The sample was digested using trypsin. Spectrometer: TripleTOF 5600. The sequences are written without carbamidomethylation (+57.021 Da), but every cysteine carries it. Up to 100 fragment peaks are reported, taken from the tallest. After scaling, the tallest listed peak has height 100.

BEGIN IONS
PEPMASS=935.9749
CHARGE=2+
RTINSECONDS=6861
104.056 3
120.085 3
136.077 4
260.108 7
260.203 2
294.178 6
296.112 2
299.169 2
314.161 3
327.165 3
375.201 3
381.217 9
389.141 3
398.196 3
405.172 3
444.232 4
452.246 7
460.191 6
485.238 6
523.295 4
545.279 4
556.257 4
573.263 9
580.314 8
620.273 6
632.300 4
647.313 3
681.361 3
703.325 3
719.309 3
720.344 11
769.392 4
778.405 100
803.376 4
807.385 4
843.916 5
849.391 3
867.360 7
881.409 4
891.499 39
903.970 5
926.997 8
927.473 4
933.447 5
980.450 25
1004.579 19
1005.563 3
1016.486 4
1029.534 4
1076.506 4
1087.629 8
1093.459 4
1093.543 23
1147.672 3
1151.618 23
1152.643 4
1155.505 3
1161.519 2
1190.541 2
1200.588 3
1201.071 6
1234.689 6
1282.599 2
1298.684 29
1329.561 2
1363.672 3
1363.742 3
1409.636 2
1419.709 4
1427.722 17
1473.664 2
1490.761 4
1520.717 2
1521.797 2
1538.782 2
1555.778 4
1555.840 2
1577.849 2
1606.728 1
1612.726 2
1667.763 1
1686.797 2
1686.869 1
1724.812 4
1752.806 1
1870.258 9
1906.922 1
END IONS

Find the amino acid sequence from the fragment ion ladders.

Precursor m/z = 935.9749, charge = 2+, neutral mass = 1869.935 Da.

y series from the C-terminal end, starting value H2O + H+ (19.018):
y2 294.178: +275.160 = a mass that would fit F + K
y3 381.217: +87.039 = S
y4 452.246: +71.029 = A
y5 523.295: +71.049 = A
y6 580.314: +57.019 = G
y7 681.361: +101.047 = T
y8 778.405: +97.044 = P
y9 891.499: +113.094 = L/I
y10 1004.579: +113.080 = L/I
y11 1151.618: +147.039 = M(+15.99)
y12 1298.684: +147.066 = F
y13 1427.722: +129.038 = E
y14 1555.778: +128.056 = Q
Whole peptide (MH+) minus the last y ion: 315.16 = a stretch that the mass alone does not identify

The b-ion series, read from the N-terminus, with a start of 1.007 (one proton):
b? 444.232: +443.225 = a stretch that the mass alone does not identify
b? 573.263: +129.031 = E
b? 720.344: +147.081 = F
b? 867.360: +147.016 = M(+15.99)
b? 980.450: +113.090 = L/I
b? 1093.543: +113.093 = L/I
b? 1419.709: +326.166 = a stretch that the mass alone does not identify
b? 1490.761: +71.052 = A
Remainder from the last b ion to MH+ minus water: 362.17 = a stretch that the mass alone does not identify

Combined: [315.16]QEFM[Oxidation]LLPTGAAS[275.160]. These steps give only the mass of each gap. L stands for leucine or isoleucine, which have the same mass.

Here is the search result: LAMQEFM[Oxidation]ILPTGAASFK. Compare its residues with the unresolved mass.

The gap of 315.16 is LAM, calculated 315.162.
The gap of 275.160 is FK, calculated 275.163.
Its calculated mass is 1869.937 Da, and the precursor gives 1869.935.

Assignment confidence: 0.99
Matched peaks:
y2 294.178
y3 381.217
y4 452.246
y5 523.295
y6 580.314
y7 681.361
y8 778.405
y9 891.499
y10 1004.579
y11 1151.618
y12 1298.684
y13 1427.722
y14 1555.778
y15 1686.797
y15++ 843.916
b4 444.232
b5 573.263
b6 720.344
b7 867.360
b8 980.450
b9 1093.543
b13 1419.709
b14 1490.761
b16 1724.812
y12-CH4SO 1234.689
y14-NH3 1538.782
y14-H2O++ 769.392
b6-NH3 703.325
b7-CH4SO 803.376
b9-NH3 1076.506
a5 545.279
parent-NH3++ 927.473
MQ internal 260.108
PTGA internal 327.165
PTGAAS internal 485.238
Imm-M 104.056